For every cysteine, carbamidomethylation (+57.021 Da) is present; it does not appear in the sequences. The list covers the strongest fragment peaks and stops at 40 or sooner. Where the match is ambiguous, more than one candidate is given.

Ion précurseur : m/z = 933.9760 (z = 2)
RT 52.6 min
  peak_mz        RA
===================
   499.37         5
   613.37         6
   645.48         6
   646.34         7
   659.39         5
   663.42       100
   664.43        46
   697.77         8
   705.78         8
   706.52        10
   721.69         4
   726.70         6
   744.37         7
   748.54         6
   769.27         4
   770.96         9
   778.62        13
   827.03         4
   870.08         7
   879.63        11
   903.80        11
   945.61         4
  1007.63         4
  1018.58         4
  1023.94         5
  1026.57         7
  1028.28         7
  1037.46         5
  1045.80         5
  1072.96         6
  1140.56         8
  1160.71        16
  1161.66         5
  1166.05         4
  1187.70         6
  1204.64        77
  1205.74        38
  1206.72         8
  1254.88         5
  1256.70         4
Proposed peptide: TILERNNFTDFNNIR (near certain, 99%)
Formula: C81H127N25O26
Mass error: -0.5 ppm
Matched intensity: 68%
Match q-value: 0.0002
Source protein: Adenosine 5'-monophosphoramidase HINT3 (HINT3, A0A8D0JUM2)
Residues: 116-130
Precursor neutral mass: 1865.937 Da
Labelled peaks: y5 at 663.42; y6 +D at 778.62; y7 +T at 879.63; y8 +F at 1026.57; y9 +N at 1140.56; y11++ +RN at 705.78; y13++ +LE at 827.03; b5 at 613.37; b10 at 1204.64; y4-NH3 at 499.37; y5-H2O at 645.48; y5-NH3 at 646.34; b10-NH3 at 1187.70; y5 isotope at 664.43; b10 isotope at 1205.74

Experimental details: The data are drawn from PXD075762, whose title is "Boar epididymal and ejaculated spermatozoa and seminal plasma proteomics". Sample: Sus scrofa domesticus. Sample details: strain: Pietrain; material: epididymal spermatozoa; health: mature fertile; fraction: gel band 15; extract: SDS extraction, SDS-PAGE in-gel tryptic digest. Protease used: trypsin. Instrument and fragmentation method: LTQ Orbitrap Velos, CID. Fragments were measured at unit resolution, so match them within 0.5 m/z.